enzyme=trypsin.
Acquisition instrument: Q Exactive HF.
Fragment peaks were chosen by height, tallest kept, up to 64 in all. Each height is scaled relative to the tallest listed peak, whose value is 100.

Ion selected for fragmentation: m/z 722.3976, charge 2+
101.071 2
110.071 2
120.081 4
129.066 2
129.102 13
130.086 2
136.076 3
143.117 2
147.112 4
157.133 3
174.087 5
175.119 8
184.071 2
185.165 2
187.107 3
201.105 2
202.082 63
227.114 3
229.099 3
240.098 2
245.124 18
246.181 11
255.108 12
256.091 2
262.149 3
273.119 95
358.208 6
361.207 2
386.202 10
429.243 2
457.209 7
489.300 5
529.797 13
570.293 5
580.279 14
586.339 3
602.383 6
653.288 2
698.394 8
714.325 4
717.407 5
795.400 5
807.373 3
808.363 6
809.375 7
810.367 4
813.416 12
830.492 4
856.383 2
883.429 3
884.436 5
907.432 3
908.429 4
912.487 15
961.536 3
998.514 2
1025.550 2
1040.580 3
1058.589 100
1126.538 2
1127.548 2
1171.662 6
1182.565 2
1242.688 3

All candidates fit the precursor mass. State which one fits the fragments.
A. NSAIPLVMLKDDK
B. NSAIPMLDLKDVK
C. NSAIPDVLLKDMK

B fits best. Matched b and y ions by option: 10 for A, 15 for B and 10 for C.

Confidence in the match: high
Peaks accounted for:
y(1)-H2O: 129.102
y(1)-NH3: 130.086
y(1): 147.112
a(2): 174.087
b(2)-H2O: 184.071
int(PM-CO): 201.105
b(2): 202.082
int(PM): 229.099
a(3): 245.124
y(2): 246.181
b(3)-H2O: 255.108
b(3)-NH3: 256.091
b(3): 273.119
a(4): 358.208
y(3): 361.207
b(4): 386.202
int(PMLD): 457.209
y(4): 489.300
y(9)++: 529.797
int(PMLDL): 570.293
y(10)++: 586.339
y(5): 602.383
y(6): 717.407
y(7): 830.492
y(8): 961.536
y(9)-H2O: 1040.580
y(9): 1058.589
y(10): 1171.662